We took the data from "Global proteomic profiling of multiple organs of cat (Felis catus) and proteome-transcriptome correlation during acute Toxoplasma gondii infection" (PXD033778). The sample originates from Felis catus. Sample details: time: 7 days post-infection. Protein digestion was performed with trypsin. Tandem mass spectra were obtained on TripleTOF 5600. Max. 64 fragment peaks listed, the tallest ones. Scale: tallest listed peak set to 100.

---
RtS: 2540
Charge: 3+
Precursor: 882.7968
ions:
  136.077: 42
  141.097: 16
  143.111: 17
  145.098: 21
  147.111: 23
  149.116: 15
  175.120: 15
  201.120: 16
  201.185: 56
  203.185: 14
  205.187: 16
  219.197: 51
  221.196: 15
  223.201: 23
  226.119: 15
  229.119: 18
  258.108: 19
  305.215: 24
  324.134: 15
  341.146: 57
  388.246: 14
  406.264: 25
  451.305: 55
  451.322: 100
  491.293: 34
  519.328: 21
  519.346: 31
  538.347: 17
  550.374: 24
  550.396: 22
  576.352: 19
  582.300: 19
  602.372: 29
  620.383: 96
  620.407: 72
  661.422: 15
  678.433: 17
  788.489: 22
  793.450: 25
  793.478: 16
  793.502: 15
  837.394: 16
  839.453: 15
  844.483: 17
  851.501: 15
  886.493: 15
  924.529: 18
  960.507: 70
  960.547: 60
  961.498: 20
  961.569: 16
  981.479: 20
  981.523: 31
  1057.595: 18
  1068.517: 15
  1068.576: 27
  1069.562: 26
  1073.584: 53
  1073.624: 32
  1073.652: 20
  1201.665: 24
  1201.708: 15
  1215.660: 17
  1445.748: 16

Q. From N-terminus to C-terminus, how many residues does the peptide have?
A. Number of residues: 19.

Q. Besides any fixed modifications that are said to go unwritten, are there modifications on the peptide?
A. Yes. To report: an iTRAQ 8-plex tag on the N-terminus and an iTRAQ 8-plex tag on K19.

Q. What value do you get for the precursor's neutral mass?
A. The expression (m/z − 1.00728) × 3 evaluates to 2645.369 Da.

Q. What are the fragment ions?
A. 451.322: y(1), 620.383: b(3), 960.547: b(7), 341.146: int(PAGD), 1073.624: b(8), 981.523: y(6), 519.346: b(2), 602.372: b(3)-H2O, 1068.576: y(7), 406.264: b(1), 1201.665: b(9), 305.215: whole tag, 788.489: b(5), 550.396: y(2), 924.529: y(5), 1215.660: y(8), 678.433: y(3), 793.478: y(4), 1445.748: y(10), 661.422: y(3)-NH3, 226.119: int(PAG)

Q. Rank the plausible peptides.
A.
- [iTRAQ8plex]-TLTPAGDLQETFSGMDQVK[iTRAQ8plex] [99%]